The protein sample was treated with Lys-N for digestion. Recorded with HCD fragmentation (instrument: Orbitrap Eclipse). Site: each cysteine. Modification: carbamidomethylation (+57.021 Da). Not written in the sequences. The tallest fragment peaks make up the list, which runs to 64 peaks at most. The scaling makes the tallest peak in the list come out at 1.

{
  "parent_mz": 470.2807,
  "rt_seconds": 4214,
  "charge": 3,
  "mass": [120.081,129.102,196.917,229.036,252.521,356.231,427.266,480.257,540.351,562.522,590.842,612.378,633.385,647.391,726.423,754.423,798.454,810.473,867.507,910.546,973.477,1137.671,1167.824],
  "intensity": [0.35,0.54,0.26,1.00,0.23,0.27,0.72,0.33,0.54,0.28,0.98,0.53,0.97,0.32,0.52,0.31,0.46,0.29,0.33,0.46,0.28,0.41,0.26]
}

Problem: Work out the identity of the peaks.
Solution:
612.378  y6
798.454  y8 +DA
356.231  b4
427.266  b5 +A
540.351  b6 +I
726.423  b8 +AD
910.546  b10 +AI
590.842  b13^2 +RGG
647.391  b14^2 +L
120.081  b3-H2O^2

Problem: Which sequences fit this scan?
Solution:
- KGAVAIADAIRGGLP, probability 99%

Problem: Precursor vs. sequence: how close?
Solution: Error +0.3 ppm vs. calculated m/z 470.2805.

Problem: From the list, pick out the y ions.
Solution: y6 and y8.

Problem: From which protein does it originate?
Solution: Ran GTPase-activating protein 1 (RANGAP1, P46060), residues 279 to 293.

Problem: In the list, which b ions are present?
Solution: b4, b5, b6, b8, b10, b13 and b14.